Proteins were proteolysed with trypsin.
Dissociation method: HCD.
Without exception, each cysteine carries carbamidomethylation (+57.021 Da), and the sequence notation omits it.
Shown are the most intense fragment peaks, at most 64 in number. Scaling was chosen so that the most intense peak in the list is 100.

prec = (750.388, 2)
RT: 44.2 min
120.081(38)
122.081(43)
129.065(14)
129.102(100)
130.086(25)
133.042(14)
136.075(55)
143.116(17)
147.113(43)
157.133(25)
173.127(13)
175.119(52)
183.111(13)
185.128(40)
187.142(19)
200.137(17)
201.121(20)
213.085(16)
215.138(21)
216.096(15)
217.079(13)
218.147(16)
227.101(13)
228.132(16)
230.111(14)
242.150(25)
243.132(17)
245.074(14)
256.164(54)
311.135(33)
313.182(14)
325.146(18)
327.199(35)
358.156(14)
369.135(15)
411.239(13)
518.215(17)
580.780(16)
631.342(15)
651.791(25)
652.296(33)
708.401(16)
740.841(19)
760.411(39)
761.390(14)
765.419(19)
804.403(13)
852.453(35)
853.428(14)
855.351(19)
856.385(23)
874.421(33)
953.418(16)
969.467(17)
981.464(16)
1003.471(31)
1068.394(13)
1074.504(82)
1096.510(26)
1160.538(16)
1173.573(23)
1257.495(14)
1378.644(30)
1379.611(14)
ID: ALAAVAEAQQEAEAK
Certainty: almost certain, 99%
Mods: none | Chemical formula: C63H106N18O24 | Bond coverage: 8 of 14 | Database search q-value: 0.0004 | Precursor neutral mass: 1498.761 Da
Labelled peaks:
120.081(38) ?
122.081(43) ?
129.065(14) ?
129.102(100) y1-H2O+
130.086(25) y1-NH3+
133.042(14) ?
136.075(55) ?
143.116(17) ?
147.113(43) y1+
157.133(25) a2+
173.127(13) ?
175.119(52) ?
183.111(13) ?
185.128(40) b2+
187.142(19) ?
200.137(17) y2-H2O+
201.121(20) y2-NH3+
213.085(16) ?
215.138(21) ?
216.096(15) ?
217.079(13) ?
218.147(16) y2+
227.101(13) ?
228.132(16) ?
230.111(14) ?
242.150(25) int. AAV
243.132(17) ?
245.074(14) ?
256.164(54) b3+
311.135(33) ?
313.182(14) ?
325.146(18) ?
327.199(35) b4+
358.156(14) ?
369.135(15) ?
411.239(13) ?
518.215(17) ?
580.780(16) ?
631.342(15) ?
651.791(25) ?
652.296(33) ?
708.401(16) ?
740.841(19) ?
760.411(39) ?
761.390(14) ?
765.419(19) ?
804.403(13) ?
852.453(35) ?
853.428(14) ?
855.351(19) ?
856.385(23) ?
874.421(33) y8+
953.418(16) ?
969.467(17) ?
981.464(16) ?
1003.471(31) y9+
1068.394(13) ?
1074.504(82) y10+
1096.510(26) ?
1160.538(16) ?
1173.573(23) y11+
1257.495(14) ?
1378.644(30) ?
1379.611(14) ?